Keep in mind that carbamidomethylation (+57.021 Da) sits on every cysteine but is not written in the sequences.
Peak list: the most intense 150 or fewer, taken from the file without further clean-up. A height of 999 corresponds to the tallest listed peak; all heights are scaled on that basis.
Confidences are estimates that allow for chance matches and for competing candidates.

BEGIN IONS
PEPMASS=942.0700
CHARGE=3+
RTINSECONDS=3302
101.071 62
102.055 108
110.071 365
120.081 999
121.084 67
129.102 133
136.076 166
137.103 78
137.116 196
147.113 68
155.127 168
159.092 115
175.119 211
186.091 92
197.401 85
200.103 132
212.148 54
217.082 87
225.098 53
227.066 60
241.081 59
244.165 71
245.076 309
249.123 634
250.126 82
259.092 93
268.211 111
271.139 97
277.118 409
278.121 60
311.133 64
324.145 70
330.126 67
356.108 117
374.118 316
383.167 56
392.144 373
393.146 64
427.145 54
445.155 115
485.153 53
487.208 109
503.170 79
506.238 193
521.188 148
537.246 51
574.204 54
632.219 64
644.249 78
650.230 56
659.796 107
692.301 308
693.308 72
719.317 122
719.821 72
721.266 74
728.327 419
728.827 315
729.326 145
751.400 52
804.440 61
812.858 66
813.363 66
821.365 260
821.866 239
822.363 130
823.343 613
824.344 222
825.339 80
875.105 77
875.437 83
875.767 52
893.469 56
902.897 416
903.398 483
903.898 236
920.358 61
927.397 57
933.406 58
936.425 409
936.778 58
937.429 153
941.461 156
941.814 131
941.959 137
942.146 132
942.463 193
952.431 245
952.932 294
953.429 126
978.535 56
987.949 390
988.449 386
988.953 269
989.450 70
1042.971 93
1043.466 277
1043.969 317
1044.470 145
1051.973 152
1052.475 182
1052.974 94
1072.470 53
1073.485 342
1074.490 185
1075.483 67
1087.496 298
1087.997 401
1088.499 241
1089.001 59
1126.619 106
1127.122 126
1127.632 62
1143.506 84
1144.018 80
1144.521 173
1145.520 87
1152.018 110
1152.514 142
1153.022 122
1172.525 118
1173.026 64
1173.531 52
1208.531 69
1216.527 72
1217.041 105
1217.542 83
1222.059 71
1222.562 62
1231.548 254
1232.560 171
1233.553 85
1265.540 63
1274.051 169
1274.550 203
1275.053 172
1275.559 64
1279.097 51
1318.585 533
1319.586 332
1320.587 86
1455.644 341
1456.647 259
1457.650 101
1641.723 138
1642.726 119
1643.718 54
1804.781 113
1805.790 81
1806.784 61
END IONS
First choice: FEDEEAQAVYWHSSAHIMGEAMER with an M+1 precursor, 90%
Modified residues: none; Chemical formula: C122H175N33O41S2; Calculated mass: 2822.2065 Da; Share of listed intensity explained: 83%; Bond coverage: 19 of 23; Protein: Threonine--tRNA ligase 1, cytoplasmic (TARS1, P26639); Protein positions: 144-167; Species: Homo sapiens
Assigned peaks: 175.12: y1 | 506.24: y4 | 692.30: y6 | 823.34: y7 | 936.43: y8 | 1073.49: y9 | 537.25: y9 2+ | 1144.52: y10 | 1231.55: y11 | 1318.59: y12 | 659.80: y12 2+ | 1455.64: y13 | 728.33: y13 2+ | 1641.72: y14 | 821.37: y14 2+ | 1804.78: y15 | 902.90: y15 2+ | 952.43: y16 2+ | 987.95: y17 2+ | 1051.97: y18 2+ | 1087.50: y19 2+ | 1152.02: y20 2+ | 1274.05: y22 2+ | 277.12: b2 | 392.14: b3 | 521.19: b4 | 650.23: b5 | 721.27: b6 | 920.36: b8 | 719.32: y13-H2O 2+ | 812.86: y14-NH3 2+ | 1042.97: y18-H2O 2+ | 1043.47: y18-NH3 2+ | 1143.51: y20-NH3 2+ | 1265.54: y22-NH3 2+ | 632.22: b5-H2O | 249.12: a2 | 200.10: internal AQ | 217.08: internal ED-CO | 225.10: internal HS | 227.07: internal ED-H2O | 241.08: internal EE-H2O | 245.08: internal ED | 259.09: internal EE | 271.14: internal AQA | 324.15: internal WH | 330.13: internal EEA | 356.11: internal EDE-H2O | 374.12: internal EDE | 383.17: internal HSSA | 445.16: internal DEEA | 487.21: internal YWH | 101.07: imm Q | 102.06: imm E | 110.07: imm H | 120.08: imm F | 136.08: imm Y | 159.09: imm W | 121.08: imm F isotope | 250.13: a2 isotope | 278.12: b2 isotope | 393.15: b3 isotope | 693.31: y6 isotope | 719.82: y13-H2O 2+ isotope | 728.83: y13 2+ isotope | 729.33: y13 2+ 2nd isotope | 813.36: y14-NH3 2+ isotope | 821.87: y14 2+ isotope | 822.36: y14 2+ 2nd isotope | 824.34: y7 isotope | 903.40: y15 2+ isotope | 903.90: y15 2+ 2nd isotope | 937.43: y8 isotope | 952.93: y16 2+ isotope | 953.43: y16 2+ 2nd isotope | 988.45: y17 2+ isotope | 988.95: y17 2+ 2nd isotope | 989.45: y17 2+ 3rd isotope | 1043.97: y18-NH3 2+ isotope | 1044.47: y18-NH3 2+ 2nd isotope | 1052.48: y18 2+ isotope | 1052.97: y18 2+ 2nd isotope | 1074.49: y9 isotope | 1088.00: y19 2+ isotope | 1088.50: y19 2+ 2nd isotope | 1089.00: y19 2+ 3rd isotope | 1144.02: y20-NH3 2+ isotope | 1145.52: y10 isotope | 1152.51: y20 2+ isotope | 1153.02: y20 2+ 2nd isotope | 1232.56: y11 isotope | 1233.55: y11 2nd isotope | 1274.55: y22 2+ isotope | 1275.05: y22 2+ 2nd isotope | 1275.56: y22 2+ 3rd isotope | 1319.59: y12 isotope | 1320.59: y12 2nd isotope | 1456.65: y13 isotope | 1457.65: y13 2nd isotope | 1642.73: y14 isotope | 1643.72: y14 2nd isotope | 1805.79: y15 isotope | 1806.78: y15 2nd isotope

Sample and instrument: Biological source: Homo sapiens. Sample details: strain: HEK293; material: cells; extract: total proteome; method: SILAC labelling; fraction: 01. The protein sample was treated with trypsin for digestion. Fragmentation was done with HCD.